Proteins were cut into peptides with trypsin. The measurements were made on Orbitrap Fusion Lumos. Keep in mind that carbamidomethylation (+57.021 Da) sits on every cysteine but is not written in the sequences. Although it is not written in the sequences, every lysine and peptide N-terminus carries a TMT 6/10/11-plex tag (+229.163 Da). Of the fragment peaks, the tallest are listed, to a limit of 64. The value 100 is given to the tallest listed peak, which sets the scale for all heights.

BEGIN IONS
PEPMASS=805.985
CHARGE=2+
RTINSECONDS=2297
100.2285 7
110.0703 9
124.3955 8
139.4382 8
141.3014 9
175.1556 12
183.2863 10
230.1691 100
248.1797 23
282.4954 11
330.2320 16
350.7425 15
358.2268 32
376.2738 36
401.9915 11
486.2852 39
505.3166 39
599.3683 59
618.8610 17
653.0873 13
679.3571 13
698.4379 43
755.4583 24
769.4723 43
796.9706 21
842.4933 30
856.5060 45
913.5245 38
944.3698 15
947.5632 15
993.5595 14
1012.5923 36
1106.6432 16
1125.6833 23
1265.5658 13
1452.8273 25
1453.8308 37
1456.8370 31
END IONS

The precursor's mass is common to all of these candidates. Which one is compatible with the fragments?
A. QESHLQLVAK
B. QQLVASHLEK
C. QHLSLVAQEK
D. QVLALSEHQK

Option B, QQLVASHLEK. Ion types: b and y; matched: 2 for A, 15 for B, 4 for C and 2 for D.

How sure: firm
Peak annotations: imm(H) 110.0703 | cleaved tag 230.1691 | a(1) 330.2320 | b(1) 358.2268 | y(1) 376.2738 | b(2) 486.2852 | y(2) 505.3166 | b(3) 599.3683 | y(9)-NH3++ 618.8610 | b(4) 698.4379 | y(4) 755.4583 | b(5) 769.4723 | parent-H2O++ 796.9706 | y(5) 842.4933 | b(6) 856.5060 | y(6) 913.5245 | b(7) 993.5595 | y(7) 1012.5923 | b(8) 1106.6432 | y(8) 1125.6833